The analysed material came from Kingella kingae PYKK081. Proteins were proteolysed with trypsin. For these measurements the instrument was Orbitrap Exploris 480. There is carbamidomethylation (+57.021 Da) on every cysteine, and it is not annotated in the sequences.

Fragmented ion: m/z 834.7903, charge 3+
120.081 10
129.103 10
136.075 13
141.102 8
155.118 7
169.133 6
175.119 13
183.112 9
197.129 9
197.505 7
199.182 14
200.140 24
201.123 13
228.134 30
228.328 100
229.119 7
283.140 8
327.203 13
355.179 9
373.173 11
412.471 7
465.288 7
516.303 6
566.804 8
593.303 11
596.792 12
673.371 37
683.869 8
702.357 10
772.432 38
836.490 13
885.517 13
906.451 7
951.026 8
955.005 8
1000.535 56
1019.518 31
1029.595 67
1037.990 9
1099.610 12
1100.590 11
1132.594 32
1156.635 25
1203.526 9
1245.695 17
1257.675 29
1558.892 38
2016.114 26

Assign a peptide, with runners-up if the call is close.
{"VQVEHPVTELITGVDIVQEQLR": 0.99}

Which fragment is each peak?
int PV-CO: 169.133
y1: 175.119
int VT-H2O: 183.112
int PV: 197.129
a2: 200.140
int VT: 201.123
b2: 228.134
int VE: 229.119
b3: 327.203
int TGVD: 373.173
b10++: 566.804
b5: 593.303
y5: 673.371
y6: 772.432
y7: 885.517
y8: 1000.535
b9: 1019.518
y9: 1099.610
b10: 1132.594
y10: 1156.635
b11: 1245.695
y11: 1257.675

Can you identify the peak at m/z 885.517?
What appears at m/z 885.517 is y7, namely the last 7 residues (IVQEQLR), charge 1+.

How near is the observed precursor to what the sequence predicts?
Computed m/z 834.7903, giving 0.0 ppm error.

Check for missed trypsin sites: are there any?
Missed sites: 0.

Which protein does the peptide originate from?
Biotin carboxylase (accC, A0AAX2J6S3), residues 293 to 314.